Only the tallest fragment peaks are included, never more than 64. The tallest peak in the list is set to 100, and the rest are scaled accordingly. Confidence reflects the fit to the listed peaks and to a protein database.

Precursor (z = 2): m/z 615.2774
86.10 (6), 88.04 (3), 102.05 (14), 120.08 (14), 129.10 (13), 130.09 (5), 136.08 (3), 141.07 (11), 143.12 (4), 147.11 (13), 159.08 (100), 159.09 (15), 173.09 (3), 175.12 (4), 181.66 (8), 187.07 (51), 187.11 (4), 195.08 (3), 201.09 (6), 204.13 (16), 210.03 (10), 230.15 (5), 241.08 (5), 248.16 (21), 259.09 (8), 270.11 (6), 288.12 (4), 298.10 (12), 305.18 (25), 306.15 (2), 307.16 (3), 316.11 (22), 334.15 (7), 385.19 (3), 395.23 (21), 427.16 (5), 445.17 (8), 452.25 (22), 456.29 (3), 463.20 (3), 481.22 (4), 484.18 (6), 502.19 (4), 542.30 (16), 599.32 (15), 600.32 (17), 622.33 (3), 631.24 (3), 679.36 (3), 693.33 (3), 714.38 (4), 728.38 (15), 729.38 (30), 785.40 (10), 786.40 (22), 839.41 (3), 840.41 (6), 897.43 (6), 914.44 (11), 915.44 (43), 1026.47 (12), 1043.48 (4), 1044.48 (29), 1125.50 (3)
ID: DAEE(cam)WFFTK, likely
Neutral mass: 1228.540 Da
Ions assigned: 147.11 = y1, 248.16 = y2, 395.23 = y3, 542.30 = y4, 728.38 = y5, 914.44 = y6, 1043.48 = y7, 187.07 = b2, 316.11 = b3, 129.10 = y1-H2O, 130.09 = y1-NH3, 230.15 = y2-H2O, 298.10 = b3-H2O, 88.04 = a1, 159.08 = a2, 288.12 = a3, 173.09 = AE-CO internal, 201.09 = AE internal, 334.15 = WF internal, 481.22 = WFF internal, 102.05 = immonium E, 120.08 = immonium F, 159.09 = immonium W

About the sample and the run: Taxon: Mus musculus. Sample details: material: keratinocytes; genotype: Cre-inducible TurboID-MAP3K1 transgenic. Protease: trypsin. Fragmentation: HCD; instrument: Orbitrap Eclipse.